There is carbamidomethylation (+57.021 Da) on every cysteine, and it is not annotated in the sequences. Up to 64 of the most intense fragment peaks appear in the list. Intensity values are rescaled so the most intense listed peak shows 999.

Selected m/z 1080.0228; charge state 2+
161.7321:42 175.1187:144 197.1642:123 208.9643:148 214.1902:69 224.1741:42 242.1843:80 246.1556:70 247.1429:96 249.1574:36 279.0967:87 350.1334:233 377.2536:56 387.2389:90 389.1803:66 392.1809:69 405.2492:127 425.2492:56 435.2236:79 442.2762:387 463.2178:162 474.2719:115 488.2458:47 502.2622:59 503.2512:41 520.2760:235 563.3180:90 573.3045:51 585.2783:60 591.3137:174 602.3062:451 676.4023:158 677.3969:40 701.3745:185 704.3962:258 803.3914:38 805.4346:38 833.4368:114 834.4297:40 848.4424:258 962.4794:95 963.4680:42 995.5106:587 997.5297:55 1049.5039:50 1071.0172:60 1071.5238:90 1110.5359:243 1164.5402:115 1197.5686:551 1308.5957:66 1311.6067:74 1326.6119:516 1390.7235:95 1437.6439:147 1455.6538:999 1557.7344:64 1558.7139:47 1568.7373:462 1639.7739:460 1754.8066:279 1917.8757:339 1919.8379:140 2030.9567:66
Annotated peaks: 175.1187 (y1); 246.1556 (y2); 442.2762 (y4); 602.3062 (y5); 701.3745 (y6); 848.4424 (y7); 995.5106 (y8); 1110.5359 (y9); 1197.5686 (y10); 1326.6119 (y11); 1455.6538 (y12); 1568.7373 (y13); 1639.7739 (y14); 1754.8066 (y15); 1917.8757 (y16); 2030.9567 (y17); 242.1843 (b2); 405.2492 (b3); 520.2760 (b4); 591.3137 (b5); 704.3962 (b6); 833.4368 (b7); 962.4794 (b8); 1049.5039 (b9); 1164.5402 (b10); 1311.6067 (b11); 1557.7344 (b13); 425.2492 (y4-NH3); 585.2783 (y5-NH3); 1308.5957 (y11-H2O); 1437.6439 (y12-H2O); 224.1741 (b2-H2O); 387.2389 (b3-H2O); 502.2622 (b4-H2O); 503.2512 (b4-NH3); 573.3045 (b5-H2O); 214.1902 (a2); 377.2536 (a3); 563.3180 (a5); 676.4023 (a6); 1071.0172 (precursor-H2O++); 247.1429 (int FV); 279.0967 (int YD); 350.1334 (int YDA); 392.1809 (int IYD); 463.2178 (int IYDA); 1071.5238 (precursor-H2O++ isotope)
Sequences that fit:
  KIYDAIEESDFFVCPVAR (prob. 99%)
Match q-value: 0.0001
Species: Toxoplasma gondii
Residues the ladder does not order: P15-V16

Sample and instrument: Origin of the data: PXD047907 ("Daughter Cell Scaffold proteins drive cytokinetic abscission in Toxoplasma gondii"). Sample origin: Toxoplasma gondii GT1. The study characterises Daughter Cell Scaffold proteins (DCS1, DCS2, PP2A-B2/DCS3) needed for cytokinetic abscission in Toxoplasma gondii tachyzoites. HA-tagged auxin-degradable strains and the parental Tir1 strain were used in anti-HA co-immunoprecipitations, with input and bound fractions analysed by mass spectrometry to find interacting partners. Digest: trypsin. The mass spectrometer used for acquisition was Q Exactive.